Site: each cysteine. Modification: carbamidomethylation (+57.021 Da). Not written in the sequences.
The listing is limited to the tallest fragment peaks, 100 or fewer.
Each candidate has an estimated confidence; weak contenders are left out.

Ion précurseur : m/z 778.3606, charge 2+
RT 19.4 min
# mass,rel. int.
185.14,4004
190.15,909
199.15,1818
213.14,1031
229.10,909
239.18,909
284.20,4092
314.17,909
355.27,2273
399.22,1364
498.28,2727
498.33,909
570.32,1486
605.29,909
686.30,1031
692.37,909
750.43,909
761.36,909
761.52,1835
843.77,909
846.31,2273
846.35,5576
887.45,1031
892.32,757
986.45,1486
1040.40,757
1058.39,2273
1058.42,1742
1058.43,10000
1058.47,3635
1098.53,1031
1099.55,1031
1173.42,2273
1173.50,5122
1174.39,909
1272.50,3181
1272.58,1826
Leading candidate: IAVVDPDPDDDEQK
Est. probability: 90%
Modifications: none
Chemical formula: C65H102N16O28
Bonds covered: 4 of 13
Residues whose order the peaks leave open: I1-A2, V4-D5, P6-D7, P8-K14
Explained peaks: b3 at 284.20, int(VVD) at 314.17, b5 at 498.28, y12++ at 686.30, b7-H2O at 692.37, y7 at 846.35, y9-H2O at 1040.40, y9 at 1058.43, y11 at 1272.50

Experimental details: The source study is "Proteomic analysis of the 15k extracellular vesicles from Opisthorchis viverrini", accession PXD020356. Material from Opisthorchis viverrini was analysed. The sample: material: extracellular vesicles pelleting at 15,000 g (microvesicles); extract: EV cargo (luminal) proteins. Enzymatic digestion was performed using trypsin. Instrument = TripleTOF 6600.